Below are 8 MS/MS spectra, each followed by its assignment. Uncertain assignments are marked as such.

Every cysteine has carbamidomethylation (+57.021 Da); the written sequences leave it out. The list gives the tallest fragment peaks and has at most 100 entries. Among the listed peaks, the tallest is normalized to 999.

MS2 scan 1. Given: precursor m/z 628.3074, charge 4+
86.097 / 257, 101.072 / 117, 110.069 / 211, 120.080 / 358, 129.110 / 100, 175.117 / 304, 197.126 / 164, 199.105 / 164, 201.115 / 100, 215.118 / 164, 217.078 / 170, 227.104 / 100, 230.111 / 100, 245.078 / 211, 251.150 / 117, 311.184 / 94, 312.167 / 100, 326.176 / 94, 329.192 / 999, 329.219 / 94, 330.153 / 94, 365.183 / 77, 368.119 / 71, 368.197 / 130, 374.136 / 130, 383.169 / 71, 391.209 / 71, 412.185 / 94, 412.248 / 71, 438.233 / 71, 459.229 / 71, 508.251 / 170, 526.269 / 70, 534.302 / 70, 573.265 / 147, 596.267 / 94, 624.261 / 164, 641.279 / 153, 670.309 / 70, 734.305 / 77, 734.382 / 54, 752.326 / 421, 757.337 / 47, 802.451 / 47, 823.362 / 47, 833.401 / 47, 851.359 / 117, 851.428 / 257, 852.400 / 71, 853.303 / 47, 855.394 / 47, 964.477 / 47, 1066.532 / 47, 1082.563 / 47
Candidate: DEELHQVLTQIGSGVFSPEDPGR
How sure: 90%
Not ruled out: none in contention
Error: -3.2 ppm
Taxon: Escherichia coli
Observed mass: 2509.200 Da
Assigned peaks: 175.12 = y1; 329.19 = y3; 573.27 = y5; 670.31 = y6; 757.34 = y7; 245.08 = b2; 624.26 = b5; 752.33 = b6; 964.48 = b8; 215.12 = y2-NH3; 311.18 = y3-H2O; 312.17 = y3-NH3; 734.31 = b6-H2O; 217.08 = a2; 596.27 = a5; 199.11 = int. PE-CO; 227.10 = int. PE; 251.15 = int. LH; 508.25 = int. ELHQ; 86.10 = Imm-L/I; 101.07 = Imm-Q; 110.07 = Imm-H; 120.08 = Imm-F

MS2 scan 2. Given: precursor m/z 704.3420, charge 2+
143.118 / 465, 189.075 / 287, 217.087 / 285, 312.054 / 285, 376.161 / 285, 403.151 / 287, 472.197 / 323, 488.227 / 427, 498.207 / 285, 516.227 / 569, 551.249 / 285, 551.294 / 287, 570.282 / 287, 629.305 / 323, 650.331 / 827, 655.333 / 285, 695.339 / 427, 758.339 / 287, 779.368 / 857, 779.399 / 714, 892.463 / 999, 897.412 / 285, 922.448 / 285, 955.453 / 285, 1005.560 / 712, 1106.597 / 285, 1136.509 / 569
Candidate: DADTLLEVSETSK
How sure: 90%
Not ruled out: none in contention
Error: -5.8 ppm
Taxon: Escherichia coli
Observed mass: 1406.669 Da
Assigned peaks: 650.33 = y6; 779.37 = y7; 892.46 = y8; 1005.56 = y9; 1106.60 = y10; 403.15 = b4; 516.23 = b5; 629.31 = b6; 695.34 = precursor-H2O²⁺

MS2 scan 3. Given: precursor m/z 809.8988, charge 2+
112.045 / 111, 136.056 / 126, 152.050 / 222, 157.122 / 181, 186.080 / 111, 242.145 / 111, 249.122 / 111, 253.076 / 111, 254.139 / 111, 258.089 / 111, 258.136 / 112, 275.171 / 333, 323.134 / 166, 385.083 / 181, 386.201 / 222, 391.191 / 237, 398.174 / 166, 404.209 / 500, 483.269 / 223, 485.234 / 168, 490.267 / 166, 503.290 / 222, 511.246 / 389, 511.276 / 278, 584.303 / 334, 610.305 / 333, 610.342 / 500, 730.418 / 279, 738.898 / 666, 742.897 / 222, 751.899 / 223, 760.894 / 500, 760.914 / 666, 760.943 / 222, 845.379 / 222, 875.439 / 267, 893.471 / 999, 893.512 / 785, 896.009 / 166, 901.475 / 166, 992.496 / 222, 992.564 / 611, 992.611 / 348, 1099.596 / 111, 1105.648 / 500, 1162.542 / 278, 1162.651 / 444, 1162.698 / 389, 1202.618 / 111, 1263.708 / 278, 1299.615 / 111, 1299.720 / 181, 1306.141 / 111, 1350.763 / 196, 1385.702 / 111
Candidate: T[Phospho]SSTGLVYQVVEAGK
How sure: 45%
Not ruled out: TS[Phospho]STGLVYQVVEAGK 40%; TSS[Phospho]TGLVYQVVEAGK 10%
Taxon: Escherichia coli
Observed mass: 1617.783 Da
Assigned peaks (best match): 275.17 = y3; 404.21 = y4; 503.29 = y5; 730.42 = y7; 893.47 = y8; 1162.65 = y11; 1263.71 = y12; 386.20 = y4-H2O; 760.89 = precursor-H3PO4²⁺; 490.27 = int. VYQV

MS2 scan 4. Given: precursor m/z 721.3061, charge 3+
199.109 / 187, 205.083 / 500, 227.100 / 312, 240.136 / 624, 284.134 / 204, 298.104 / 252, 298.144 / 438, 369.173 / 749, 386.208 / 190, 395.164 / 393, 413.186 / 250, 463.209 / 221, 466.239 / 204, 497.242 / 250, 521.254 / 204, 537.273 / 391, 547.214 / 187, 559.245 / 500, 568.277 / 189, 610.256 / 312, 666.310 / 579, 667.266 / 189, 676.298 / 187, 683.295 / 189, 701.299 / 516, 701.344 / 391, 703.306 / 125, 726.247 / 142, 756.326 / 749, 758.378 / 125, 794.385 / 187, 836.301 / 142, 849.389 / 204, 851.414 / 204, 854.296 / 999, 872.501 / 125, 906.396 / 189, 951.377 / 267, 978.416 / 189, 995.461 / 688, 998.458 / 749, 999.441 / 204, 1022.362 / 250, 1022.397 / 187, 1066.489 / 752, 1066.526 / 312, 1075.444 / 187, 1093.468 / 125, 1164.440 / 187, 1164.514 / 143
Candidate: EATEQS[Phospho]QPAAAPEAPAAEQGE
How sure: 85%
Not ruled out: none in contention
Error: +5.4 ppm
Taxon: Escherichia coli
Observed mass: 2160.896 Da
Assigned peaks: 205.08 = y2; 701.30 = y7; 998.46 = y10; 559.25 = b5; 726.25 = b6; 854.30 = b7; 1022.40 = b9; 1164.44 = b11; 683.30 = y7-H2O; 756.33 = b7-H3PO4; 836.30 = b7-H2O; 995.46 = b10-H3PO4; 1066.49 = b11-H3PO4; 240.14 = int. PAA; 298.14 = int. APE; 497.24 = int. PAAEQ; 537.27 = int. PAAAPE

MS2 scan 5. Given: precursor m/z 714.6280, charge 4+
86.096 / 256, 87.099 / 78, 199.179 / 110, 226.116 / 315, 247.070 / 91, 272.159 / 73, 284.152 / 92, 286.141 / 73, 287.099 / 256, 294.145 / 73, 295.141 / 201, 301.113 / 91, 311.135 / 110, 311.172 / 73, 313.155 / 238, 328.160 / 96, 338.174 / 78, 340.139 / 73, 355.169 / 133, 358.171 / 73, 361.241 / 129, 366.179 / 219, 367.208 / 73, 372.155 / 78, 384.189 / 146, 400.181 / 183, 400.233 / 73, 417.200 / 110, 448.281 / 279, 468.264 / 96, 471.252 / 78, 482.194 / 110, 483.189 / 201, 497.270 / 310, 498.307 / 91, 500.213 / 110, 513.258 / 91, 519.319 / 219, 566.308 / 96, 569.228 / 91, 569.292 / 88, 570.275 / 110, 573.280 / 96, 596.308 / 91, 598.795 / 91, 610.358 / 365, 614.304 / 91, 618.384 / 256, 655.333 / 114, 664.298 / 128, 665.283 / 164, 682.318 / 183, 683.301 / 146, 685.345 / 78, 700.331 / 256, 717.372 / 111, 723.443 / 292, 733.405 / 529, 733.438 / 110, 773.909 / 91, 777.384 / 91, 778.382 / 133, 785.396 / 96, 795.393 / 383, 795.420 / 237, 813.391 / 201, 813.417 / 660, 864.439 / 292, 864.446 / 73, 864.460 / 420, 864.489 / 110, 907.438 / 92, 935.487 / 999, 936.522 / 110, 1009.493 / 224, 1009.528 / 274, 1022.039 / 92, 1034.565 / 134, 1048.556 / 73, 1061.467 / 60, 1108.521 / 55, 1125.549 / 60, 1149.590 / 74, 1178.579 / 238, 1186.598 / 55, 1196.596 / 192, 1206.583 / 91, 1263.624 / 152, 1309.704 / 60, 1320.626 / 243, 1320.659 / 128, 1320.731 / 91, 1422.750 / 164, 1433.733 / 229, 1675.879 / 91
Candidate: QAQGDISIPQSALIIGGGDVAMDVASTLK
How sure: 99%
Not ruled out: none in contention
Error: +2.9 ppm
Taxon: Escherichia coli
Observed mass: 2854.483 Da
Assigned peaks: 361.24 = y3; 448.28 = y4; 519.32 = y5; 618.38 = y6; 733.41 = y7; 367.21 = y7²⁺; 864.45 = y8; 935.49 = y9; 1034.57 = y10; 1149.59 = y11; 1206.58 = y12; 1263.62 = y13; 1320.66 = y14; 1433.73 = y15; 717.37 = y15²⁺; 773.91 = y16²⁺; 1022.04 = y21²⁺; 328.16 = b3; 500.21 = b5; 700.33 = b7; 813.42 = b8; 1125.55 = b11; 1196.60 = b12; 1422.75 = b14; 311.14 = b3-NH3; 482.19 = b5-H2O; 483.19 = b5-NH3; 682.32 = b7-H2O; 683.30 = b7-NH3; 795.39 = b8-H2O; 1108.52 = b11-NH3; 1178.58 = b12-H2O; 272.16 = int. SAL; 286.14 = int. GDI; 287.10 = int. GGGD; 301.11 = int. QGD; 372.16 = int. AQGD; 384.19 = int. PQSA; 497.27 = int. PQSAL; 610.36 = int. PQSALI; 86.10 = Imm-L/I

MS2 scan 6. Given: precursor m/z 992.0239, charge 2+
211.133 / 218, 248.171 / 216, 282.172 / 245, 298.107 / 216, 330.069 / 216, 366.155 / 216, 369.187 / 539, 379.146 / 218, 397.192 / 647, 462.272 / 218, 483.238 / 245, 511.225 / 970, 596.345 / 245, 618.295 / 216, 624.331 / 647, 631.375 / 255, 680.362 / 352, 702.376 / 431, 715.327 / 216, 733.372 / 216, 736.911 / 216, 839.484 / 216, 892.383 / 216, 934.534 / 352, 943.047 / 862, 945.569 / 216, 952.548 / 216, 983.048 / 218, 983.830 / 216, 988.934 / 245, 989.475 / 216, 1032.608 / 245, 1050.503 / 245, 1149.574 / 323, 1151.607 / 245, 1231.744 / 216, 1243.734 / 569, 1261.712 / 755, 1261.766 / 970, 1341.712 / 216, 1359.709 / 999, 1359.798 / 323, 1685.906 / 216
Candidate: [Gln->pyro-Glu]-QWVNLPLVLHGASGLST[Phospho]K
How sure: 50%
Not ruled out: [Gln->pyro-Glu]-QWVNLPLVLHGASGLS[Phospho]TK 25%; [Gln->pyro-Glu]-QWVNLPLVLHGAS[Phospho]GLSTK 15%
Taxon: Escherichia coli
Observed mass: 1982.033 Da
Assigned peaks (best match): 1050.50 = y10; 1149.57 = y11; 1359.71 = y13; 680.36 = y13²⁺; 736.91 = y14²⁺; 1685.91 = y16; 397.19 = b3; 511.23 = b4; 702.38 = y8-H3PO4; 1341.71 = y13-H2O; 631.38 = y13-H3PO4²⁺; 483.24 = a4

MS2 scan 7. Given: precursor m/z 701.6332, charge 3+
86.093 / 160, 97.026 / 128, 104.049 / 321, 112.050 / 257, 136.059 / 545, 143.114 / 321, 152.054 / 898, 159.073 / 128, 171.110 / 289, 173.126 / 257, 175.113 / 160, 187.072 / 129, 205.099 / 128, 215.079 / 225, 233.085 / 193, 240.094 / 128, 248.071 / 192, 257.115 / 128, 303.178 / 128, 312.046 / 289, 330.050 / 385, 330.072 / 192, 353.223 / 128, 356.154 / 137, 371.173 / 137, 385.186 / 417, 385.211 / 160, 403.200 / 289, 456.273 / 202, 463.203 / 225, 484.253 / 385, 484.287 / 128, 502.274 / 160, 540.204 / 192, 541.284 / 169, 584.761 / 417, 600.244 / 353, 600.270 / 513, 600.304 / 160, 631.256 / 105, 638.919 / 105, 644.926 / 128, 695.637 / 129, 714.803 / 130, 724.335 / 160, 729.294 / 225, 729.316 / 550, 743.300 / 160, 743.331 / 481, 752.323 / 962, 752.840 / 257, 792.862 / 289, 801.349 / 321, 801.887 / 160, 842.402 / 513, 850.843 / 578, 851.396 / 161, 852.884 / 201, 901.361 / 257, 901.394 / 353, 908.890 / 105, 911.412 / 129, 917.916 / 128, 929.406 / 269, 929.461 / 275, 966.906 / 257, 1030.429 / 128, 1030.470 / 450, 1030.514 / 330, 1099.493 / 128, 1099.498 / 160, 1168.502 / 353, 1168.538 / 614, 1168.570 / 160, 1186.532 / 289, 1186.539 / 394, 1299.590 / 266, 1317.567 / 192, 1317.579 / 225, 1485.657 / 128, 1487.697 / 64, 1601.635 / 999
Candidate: GLMTVGEMSS[Phospho]TSLEHCQR
How sure: 60%
Not ruled out: GLMTVGEMSSTS[Phospho]LEHCQR 25%; GLMTVGEMS[Phospho]STSLEHCQR 10%
Taxon: Escherichia coli
Observed mass: 2101.878 Da
Assigned peaks (best match): 303.18 = y2; 463.20 = y3; 600.27 = y4; 729.32 = y5; 842.40 = y6; 1030.47 = y8; 1601.64 = y13; 850.84 = y14²⁺; 901.36 = y15²⁺; 644.93 = y16³⁺; 171.11 = b2; 403.20 = b4; 502.27 = b5; 356.15 = y5-H2O²⁺; 911.41 = y7-H2O; 1099.49 = y9-H3PO4; 1186.53 = y10-H3PO4; 1317.57 = y11-H3PO4; 752.32 = y13-H3PO4²⁺; 917.92 = y16-H3PO4²⁺; 385.19 = b4-H2O; 484.25 = b5-H2O; 541.28 = b6-H2O; 801.35 = b8-H2O; 695.64 = precursor-H2O³⁺

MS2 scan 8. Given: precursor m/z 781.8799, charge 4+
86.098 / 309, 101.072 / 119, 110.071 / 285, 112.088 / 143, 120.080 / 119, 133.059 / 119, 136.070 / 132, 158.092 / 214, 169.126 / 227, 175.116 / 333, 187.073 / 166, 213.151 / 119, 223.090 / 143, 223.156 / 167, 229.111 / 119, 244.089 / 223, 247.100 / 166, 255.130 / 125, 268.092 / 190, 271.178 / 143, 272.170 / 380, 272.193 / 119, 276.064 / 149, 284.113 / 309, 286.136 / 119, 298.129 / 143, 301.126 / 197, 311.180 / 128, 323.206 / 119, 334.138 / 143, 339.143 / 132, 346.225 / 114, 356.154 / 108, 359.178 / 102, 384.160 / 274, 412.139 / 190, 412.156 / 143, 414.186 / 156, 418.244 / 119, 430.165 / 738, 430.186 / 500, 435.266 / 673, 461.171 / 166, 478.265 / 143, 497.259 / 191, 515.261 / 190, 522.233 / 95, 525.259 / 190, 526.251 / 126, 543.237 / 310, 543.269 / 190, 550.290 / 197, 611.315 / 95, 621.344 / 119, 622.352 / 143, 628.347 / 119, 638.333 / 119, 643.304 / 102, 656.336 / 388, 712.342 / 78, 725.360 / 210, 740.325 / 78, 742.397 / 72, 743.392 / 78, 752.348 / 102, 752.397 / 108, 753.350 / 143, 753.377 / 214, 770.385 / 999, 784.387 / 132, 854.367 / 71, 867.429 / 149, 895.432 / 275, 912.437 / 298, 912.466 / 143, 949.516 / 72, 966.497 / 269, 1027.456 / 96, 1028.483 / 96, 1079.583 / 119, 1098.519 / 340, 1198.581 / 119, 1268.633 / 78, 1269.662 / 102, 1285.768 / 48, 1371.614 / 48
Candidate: EYHLLNPVIVDCTSSQAVADQYADFLR
How sure: 99%
Not ruled out: none in contention
Error: -2.1 ppm
Taxon: Escherichia coli
Observed mass: 3123.490 Da
Assigned peaks: 175.12 = y1; 435.27 = y3; 550.29 = y4; 621.34 = y5; 784.39 = y6; 912.47 = y7; 1098.52 = y9; 1268.63 = y11; 430.17 = b3; 656.34 = b5; 770.39 = b6; 867.43 = b7; 966.50 = b8; 1079.58 = b9; 158.09 = y1-NH3; 271.18 = y2-NH3; 418.24 = y3-NH3; 895.43 = y7-NH3; 412.16 = b3-H2O; 638.33 = b5-H2O; 753.35 = b6-NH3; 244.09 = int. DQ; 276.06 = int. DC; 286.14 = int. VAD; 301.13 = int. YH; 334.14 = int. ADF; 86.10 = Imm-L/I; 110.07 = Imm-H; 112.09 = Imm-R-NH3; 120.08 = Imm-F

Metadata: Material from Escherichia coli was analysed. Digestion protease: trypsin. For these measurements the instrument was TripleTOF 5600.